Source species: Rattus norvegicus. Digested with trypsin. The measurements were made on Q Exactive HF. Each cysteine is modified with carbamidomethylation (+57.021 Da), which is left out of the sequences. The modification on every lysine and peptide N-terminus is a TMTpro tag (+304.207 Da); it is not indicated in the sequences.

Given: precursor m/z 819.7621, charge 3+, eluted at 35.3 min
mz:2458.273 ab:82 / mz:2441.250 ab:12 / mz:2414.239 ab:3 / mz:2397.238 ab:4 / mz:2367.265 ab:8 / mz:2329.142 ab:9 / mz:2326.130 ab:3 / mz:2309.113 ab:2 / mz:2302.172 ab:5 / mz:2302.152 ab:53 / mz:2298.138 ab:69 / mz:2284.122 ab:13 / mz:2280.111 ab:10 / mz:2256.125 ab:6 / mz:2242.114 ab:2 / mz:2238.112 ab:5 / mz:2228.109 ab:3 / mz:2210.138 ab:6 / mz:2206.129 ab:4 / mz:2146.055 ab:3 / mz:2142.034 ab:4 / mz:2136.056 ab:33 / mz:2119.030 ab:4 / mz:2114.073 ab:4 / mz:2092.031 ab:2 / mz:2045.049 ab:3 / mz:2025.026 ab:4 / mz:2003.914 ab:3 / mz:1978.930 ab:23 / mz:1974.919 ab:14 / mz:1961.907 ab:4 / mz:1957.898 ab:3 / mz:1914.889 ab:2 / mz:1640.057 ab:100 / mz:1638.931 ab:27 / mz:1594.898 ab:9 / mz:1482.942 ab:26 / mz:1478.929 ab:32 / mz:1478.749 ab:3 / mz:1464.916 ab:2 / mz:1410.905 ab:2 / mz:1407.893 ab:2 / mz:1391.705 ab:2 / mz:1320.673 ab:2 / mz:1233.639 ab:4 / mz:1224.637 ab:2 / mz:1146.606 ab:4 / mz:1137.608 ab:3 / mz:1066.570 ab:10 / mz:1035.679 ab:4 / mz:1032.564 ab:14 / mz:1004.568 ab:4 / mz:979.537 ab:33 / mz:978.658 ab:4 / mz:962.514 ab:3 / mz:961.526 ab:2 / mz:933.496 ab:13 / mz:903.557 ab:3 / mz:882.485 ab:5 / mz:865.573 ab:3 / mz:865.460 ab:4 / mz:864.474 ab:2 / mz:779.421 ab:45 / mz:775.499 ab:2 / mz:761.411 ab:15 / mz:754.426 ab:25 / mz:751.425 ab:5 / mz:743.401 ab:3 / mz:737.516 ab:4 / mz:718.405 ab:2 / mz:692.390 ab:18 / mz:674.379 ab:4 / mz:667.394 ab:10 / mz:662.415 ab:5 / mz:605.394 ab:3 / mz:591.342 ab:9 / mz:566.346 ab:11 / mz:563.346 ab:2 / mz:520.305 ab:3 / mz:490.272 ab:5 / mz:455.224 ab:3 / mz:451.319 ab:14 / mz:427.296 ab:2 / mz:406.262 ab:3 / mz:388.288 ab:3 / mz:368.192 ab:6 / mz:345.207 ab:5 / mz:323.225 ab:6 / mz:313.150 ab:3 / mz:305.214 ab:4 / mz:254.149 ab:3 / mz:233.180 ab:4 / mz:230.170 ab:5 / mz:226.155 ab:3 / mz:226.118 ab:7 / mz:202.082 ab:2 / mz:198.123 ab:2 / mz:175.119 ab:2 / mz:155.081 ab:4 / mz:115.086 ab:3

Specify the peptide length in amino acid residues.
The peptide has 19 residues.

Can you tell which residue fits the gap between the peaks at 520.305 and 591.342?
Peak-to-peak difference 71.037; matches alanine (A), residue mass 71.037.

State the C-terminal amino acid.
Lysine, written K.

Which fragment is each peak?
451.319 [y1], 566.346 [y2], 667.394 [y3], 754.426 [y4], 882.485 [y5], 979.537 [y6], 490.272 [y6(2+)], 1066.570 [y7], 1137.608 [y8], 1224.637 [y9], 406.262 [b1], 520.305 [b2], 591.342 [b3], 692.390 [b4], 779.421 [b5], 933.496 [b7], 1032.564 [b8], 1146.606 [b9], 1233.639 [b10], 1320.673 [b11], 1391.705 [b12], 1478.749 [b13], 864.474 [y5-18], 865.460 [y5-17], 961.526 [y6-18], 962.514 [y6-17], 674.379 [b4-18], 761.411 [b5-18], 563.346 [a3], 751.425 [a5], 1004.568 [a8], 254.149 [int PGV], 313.150 [int SPQ], 368.192 [int PGVN], 455.224 [int PGVNS], 305.214 [cleaved tag]

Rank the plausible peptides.
- TNATSPGVNSSASPQSTDK [0.99]

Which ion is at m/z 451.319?
The peak at m/z 451.319 is y1: the last residue (K), charge 1+.

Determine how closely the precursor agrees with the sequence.
theoretical_mz=819.7619; error=+0.2 ppm.

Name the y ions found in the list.
y1, y2, y3, y4, y5, y6, y7, y8 and y9.